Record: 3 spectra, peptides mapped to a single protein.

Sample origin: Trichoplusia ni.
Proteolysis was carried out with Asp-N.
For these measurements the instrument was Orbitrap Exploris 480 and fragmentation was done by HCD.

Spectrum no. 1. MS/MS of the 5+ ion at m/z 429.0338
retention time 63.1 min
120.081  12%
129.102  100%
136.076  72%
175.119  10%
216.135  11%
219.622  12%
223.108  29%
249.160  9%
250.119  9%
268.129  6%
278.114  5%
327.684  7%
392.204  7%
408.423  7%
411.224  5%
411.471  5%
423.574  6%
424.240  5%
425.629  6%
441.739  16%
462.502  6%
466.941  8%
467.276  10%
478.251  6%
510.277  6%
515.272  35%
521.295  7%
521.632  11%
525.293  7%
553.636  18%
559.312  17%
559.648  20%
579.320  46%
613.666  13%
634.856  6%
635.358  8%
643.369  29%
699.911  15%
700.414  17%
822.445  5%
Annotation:
136.076: imm Y
579.320: y8++
515.272: y7++
643.369: y9++
559.648: y12+++ isotope
559.312: y12+++
700.414: y10++ isotope
441.739: y6++
699.911: y10++
613.666: y13+++
120.081: imm F
521.632: y11+++ isotope
216.135: b2+
467.276: y10+++ isotope
175.119: y1+
250.119: internal YN-CO
635.358: y9-NH3++ isotope
466.941: y10+++
521.295: y11+++
327.684: y4++
392.204: y5++
425.629: p-NH3^5
634.856: y9-NH3++
822.445: b13++
278.114: internal YN
Top hit: SKSYNYIKKFVERHWR
Certainty: 99%
Not ruled out: none

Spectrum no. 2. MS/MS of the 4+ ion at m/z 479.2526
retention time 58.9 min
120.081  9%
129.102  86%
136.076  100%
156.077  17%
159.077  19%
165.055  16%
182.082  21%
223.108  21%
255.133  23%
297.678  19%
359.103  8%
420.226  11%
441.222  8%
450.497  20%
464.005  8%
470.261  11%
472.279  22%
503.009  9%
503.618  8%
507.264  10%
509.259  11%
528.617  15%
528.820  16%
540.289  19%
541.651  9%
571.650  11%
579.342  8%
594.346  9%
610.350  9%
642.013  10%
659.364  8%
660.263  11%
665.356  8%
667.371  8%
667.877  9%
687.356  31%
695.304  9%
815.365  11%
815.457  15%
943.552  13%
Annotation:
136.076: imm Y
687.356: y5+
472.279: y7++
450.497: y14++++
540.289: y4+
156.077: y1+
528.820: y8++
815.457: y6+
528.617: y12+++
943.552: y7+
610.350: y9++
120.081: imm F
695.304: b6+
667.877: y10++ isotope
667.371: y10++
441.222: y3+
Top hit: DSKSYNYIKKFVERH
Certainty: 99%
Not ruled out: none

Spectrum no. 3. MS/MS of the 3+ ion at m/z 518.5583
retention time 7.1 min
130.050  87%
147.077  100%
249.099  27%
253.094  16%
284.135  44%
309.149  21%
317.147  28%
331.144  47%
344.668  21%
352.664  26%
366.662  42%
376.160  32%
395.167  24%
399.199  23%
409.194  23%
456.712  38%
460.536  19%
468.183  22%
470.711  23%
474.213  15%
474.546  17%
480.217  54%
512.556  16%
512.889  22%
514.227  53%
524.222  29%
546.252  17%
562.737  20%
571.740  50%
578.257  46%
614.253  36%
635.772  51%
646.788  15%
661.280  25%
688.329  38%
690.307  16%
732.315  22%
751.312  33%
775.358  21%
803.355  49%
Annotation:
147.077: y1+
130.050: y1-NH3+
480.217: y12+++
514.227: b9++
635.772: b11++
571.740: b10++
803.355: b7+
331.144: b5++
284.135: y2+
366.662: b6++
614.253: y5+
751.312: y6+
376.160: y6++
524.222: b4+
661.280: b5+
395.167: y3-NH3+
409.194: b3+
470.711: b8++
468.183: internal HSN[Deamidated]Q
732.315: b6+
512.889: p-H2O+++ isotope
775.358: a7+
562.737: b10-H2O++
546.252: internal HRDH
253.094: b2+
512.556: p-H2O+++
Top hit: DHRDHAAHSN[Deamidated]QHQ
Certainty: 95%
Not ruled out: none

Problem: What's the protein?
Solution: Protein LSM12 homolog A-like (LOC113491639, A0A7E5V8A1).

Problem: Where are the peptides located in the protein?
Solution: DSKSYNYIKKFVERH (156-170), SKSYNYIKKFVERHWR (157-172), DHRDHAAHSNQHQ (173-185).

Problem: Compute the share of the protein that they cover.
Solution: 16% coverage, from 30 of 185 residues.